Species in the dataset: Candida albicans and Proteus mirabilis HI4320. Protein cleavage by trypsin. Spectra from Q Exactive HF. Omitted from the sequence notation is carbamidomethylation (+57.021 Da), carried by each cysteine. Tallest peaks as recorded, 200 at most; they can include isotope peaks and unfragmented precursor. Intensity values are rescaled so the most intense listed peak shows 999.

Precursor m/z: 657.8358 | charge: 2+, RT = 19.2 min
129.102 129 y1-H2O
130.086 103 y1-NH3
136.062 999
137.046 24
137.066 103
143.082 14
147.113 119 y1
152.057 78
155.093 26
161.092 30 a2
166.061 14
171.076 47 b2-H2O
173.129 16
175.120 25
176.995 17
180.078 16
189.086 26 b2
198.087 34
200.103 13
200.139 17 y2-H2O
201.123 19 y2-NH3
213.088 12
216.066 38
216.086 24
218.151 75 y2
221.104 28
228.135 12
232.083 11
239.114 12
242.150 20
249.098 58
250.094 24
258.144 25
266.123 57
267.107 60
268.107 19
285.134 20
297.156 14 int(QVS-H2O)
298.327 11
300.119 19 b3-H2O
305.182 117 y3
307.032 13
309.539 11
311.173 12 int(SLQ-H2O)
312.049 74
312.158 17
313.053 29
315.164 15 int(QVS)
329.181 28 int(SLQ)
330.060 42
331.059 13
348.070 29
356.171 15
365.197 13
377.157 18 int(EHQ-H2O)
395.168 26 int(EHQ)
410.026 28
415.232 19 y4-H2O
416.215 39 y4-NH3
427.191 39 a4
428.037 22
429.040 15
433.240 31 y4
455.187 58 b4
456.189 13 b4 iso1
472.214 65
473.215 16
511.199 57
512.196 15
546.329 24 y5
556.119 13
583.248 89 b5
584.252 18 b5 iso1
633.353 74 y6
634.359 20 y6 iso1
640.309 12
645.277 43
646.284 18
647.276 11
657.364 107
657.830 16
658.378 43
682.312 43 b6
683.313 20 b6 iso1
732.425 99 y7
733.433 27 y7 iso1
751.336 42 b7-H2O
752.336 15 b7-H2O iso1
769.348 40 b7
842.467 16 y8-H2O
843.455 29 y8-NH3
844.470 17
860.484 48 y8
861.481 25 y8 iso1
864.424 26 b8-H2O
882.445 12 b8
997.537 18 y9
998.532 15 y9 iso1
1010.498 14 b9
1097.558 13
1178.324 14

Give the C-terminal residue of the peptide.
Lysine (K)

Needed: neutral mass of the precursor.
The neutral mass is 1313.657 Da, from (m/z − 1.00728) × 2.

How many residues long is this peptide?
Residues: 12.

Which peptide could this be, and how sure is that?
STEHQVSLQSAK
ID confidence: 0.99
Other possibilities: n/a

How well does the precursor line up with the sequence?
The calculated m/z equals 657.8360; accordingly, the error equals -0.4 ppm.

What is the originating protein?
D-alanine--D-alanine ligase (ddl, B4ETX3, Proteus mirabilis), residues 14 to 25.

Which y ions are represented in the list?
y1, y2, y3, y4, y5, y6, y7, y8 and y9.